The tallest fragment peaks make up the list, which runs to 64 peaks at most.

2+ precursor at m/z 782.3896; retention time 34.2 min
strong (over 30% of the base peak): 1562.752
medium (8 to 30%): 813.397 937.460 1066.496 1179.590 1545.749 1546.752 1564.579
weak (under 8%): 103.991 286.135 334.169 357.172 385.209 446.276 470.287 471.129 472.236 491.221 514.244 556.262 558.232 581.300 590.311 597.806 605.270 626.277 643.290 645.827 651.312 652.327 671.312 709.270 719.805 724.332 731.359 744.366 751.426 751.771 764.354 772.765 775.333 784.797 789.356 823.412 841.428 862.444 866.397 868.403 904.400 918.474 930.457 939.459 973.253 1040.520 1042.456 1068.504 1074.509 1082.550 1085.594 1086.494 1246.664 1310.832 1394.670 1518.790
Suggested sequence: GIDVIEADVQTEFK
Probability: 0.99
Molecular formula: C69H110N16O25
Monoisotopic mass: 1562.7828 Da
From protein: Serine/threonine-protein kinase RIO1 (PDIGIT_LOCUS3229, A0A9W4U889)
Residues: 92-105
Organism: Periconia digitata
Neutral mass: 1562.765 Da
Residues the ladder does not order: G1-D3, A7-D8, T11-K14
Peak identities: 652.327 is y5, 937.460 is y8, 1066.496 is y9, 1179.590 is y10, 286.135 is b3, 385.209 is b4, 813.397 is b8, 1040.520 is b10, 581.300 is y10-H2O^2+

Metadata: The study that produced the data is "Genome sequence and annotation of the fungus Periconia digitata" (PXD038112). Organism(s): Periconia digitata. Recorded for this sample: strain: Y3 (CNCM I-4278); material: mycelium. The peptides result from digestion with trypsin. Instrument = timsTOF Pro.